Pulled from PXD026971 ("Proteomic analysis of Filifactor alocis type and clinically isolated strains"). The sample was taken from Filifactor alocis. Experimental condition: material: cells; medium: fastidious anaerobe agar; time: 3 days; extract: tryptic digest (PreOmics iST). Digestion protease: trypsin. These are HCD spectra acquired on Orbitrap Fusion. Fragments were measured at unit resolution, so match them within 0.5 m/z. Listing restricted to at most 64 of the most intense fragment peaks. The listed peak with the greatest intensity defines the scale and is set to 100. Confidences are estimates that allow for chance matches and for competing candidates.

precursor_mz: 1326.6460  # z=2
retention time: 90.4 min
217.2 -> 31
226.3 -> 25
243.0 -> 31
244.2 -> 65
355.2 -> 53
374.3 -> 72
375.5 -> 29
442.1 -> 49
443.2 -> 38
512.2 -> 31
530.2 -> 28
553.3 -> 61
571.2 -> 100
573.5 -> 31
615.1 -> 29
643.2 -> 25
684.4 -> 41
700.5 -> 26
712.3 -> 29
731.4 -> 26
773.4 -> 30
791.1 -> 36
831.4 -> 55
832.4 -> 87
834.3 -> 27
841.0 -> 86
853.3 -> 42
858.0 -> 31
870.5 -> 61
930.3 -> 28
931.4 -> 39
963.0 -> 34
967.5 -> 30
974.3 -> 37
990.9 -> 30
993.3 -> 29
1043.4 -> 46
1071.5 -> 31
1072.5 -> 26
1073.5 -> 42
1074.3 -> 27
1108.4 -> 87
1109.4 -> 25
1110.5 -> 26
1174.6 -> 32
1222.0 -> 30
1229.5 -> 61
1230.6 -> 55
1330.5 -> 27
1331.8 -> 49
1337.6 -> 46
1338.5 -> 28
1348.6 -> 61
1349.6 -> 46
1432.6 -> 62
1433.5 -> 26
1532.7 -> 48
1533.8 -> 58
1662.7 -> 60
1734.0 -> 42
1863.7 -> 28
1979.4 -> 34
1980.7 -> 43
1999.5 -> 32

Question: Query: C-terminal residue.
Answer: K (lysine).

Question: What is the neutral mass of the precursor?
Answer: In daltons, 2651.277, from (m/z − 1.00728) × 2.

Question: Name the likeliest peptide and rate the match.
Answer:
1) MLEMANTEAETTTGEIVFIEPTPK (secure, 99%)

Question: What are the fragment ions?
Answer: y2 +PK 244.2, y4 +PT 442.1, y5 +E 571.2, y6 +I 684.4, y7 +F 831.4, y8 +V 930.3, y9 +I 1043.4, y11 +GE 1229.5, y12 +T 1330.5, y14 +TT 1532.7, y17^2 +EAE 931.4, b3 +MLE 374.3, b7 791.1, b7-H2O 773.4, b9-NH3 974.3, a2 217.2, y11 iso1 1230.6

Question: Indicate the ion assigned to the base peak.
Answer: The identity of the m/z 571.2 peak is y5: the last 5 residues (EPTPK), charge 1+.

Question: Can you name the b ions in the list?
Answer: b3 and b7.

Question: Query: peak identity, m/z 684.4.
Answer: The annotation at m/z 684.4 is y6, which stands for the last 6 residues (IEPTPK), charge 1+.